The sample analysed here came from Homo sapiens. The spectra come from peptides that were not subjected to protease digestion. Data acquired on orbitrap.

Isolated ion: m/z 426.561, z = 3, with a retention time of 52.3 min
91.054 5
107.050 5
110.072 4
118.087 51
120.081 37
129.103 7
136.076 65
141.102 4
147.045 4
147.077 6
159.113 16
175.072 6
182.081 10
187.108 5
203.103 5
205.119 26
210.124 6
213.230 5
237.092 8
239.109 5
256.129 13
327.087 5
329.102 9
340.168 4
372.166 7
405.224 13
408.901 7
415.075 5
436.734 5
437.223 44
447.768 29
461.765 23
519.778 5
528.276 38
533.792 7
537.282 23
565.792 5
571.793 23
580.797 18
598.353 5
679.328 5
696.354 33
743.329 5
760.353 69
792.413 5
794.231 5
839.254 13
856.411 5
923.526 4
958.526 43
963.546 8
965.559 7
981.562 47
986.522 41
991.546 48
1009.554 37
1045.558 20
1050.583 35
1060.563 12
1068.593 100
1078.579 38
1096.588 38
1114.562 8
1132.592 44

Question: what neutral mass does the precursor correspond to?
Multiplying (m/z − 1.00728) by 3 gives a neutral mass of 1276.661 Da.

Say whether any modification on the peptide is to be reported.
Yes; oxidation on M2.

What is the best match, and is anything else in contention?
1. RM[+15.9949]ANRDLLSSV (99%)

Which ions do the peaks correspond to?
- 118.087: y(1)
- 205.119: y(2)
- 760.353: b(6)
- 437.223: b(7)++
- 986.522: b(8)
- 537.282: b(9)++
- 580.797: b(10)++
- 187.108: y(2)-H2O
- 696.354: b(6)-CH4SO
- 743.329: b(6)-NH3
- 372.166: b(6)-NH3++
- 856.411: b(7)-NH3
- 1009.554: b(9)-CH4SO
- 528.276: b(9)-H2O++
- 1096.588: b(10)-CH4SO
- 571.793: b(10)-H2O++
- 958.526: a(8)
- 405.224: p-CH4SO+++

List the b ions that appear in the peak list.
b6, b7, b8, b9 and b10.

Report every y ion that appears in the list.
y1 and y2.

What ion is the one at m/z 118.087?
The m/z 118.087 peak is y(1), meaning the last residue (V), charge 1+.